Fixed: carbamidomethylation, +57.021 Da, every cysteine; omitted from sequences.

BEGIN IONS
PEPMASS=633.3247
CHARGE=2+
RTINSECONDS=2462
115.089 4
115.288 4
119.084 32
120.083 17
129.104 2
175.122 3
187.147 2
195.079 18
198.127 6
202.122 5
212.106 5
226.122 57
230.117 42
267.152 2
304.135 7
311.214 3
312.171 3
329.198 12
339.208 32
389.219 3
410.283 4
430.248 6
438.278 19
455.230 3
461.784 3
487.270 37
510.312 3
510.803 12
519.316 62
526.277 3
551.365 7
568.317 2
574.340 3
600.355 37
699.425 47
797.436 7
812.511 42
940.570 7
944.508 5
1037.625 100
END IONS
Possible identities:
* SSFFGTLHANGK: 90%
PTMs: none | Precursor mass error: +11.7 ppm | Explained intensity: 6% | Cleavages seen: 4 of 11 | Observed mass: 1264.635 Da
Ions assigned: imm(F) at 120.083, y8 at 797.436, b3-H2O at 304.135, y9 at 944.508, y4 at 389.219, y5 at 526.277

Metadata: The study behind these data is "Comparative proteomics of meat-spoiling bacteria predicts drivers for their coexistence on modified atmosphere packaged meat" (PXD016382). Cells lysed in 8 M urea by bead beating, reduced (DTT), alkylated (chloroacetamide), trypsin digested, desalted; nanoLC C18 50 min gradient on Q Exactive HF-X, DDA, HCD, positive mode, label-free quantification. Recorded for this sample: material: bacterial cells; medium: meat simulation medium; time: exponential growth phase. Proteolysis: trypsin. Measured on Q Exactive HF-X (HCD).